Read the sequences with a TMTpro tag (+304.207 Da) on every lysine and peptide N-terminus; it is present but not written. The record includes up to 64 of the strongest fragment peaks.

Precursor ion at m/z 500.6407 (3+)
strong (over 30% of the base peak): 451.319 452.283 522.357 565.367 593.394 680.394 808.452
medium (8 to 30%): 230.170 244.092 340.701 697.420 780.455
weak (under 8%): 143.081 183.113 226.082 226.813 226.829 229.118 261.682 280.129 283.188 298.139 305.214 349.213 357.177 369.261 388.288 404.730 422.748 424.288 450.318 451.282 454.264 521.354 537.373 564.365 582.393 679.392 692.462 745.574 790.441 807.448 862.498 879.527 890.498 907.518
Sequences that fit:
- FLDQVAAK (confidence 0.99)
Elemental formula: C57[13C]14H116N12[15N]4O18 | Share of listed intensity explained: 85% | Bond coverage: 7 of 7 | Residues the ladder does not order: none
Fragment ions: 143.081 AA internal, 229.118 LD internal, 244.092 DQ internal, 261.682 y2(2+), 305.214 intact tag, 357.177 LDQ internal, 424.288 a1, 451.319 y1, 452.283 b1, 522.357 y2, 537.373 a2, 565.367 b2, 593.394 y3, 680.394 b3, 692.462 y4, 780.455 a4, 790.441 b4-H2O, 808.452 b4, 879.527 a5, 890.498 b5-NH3, 907.518 b5

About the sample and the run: Enzyme: trypsin. The instrument in this experiment was Orbitrap Fusion Lumos.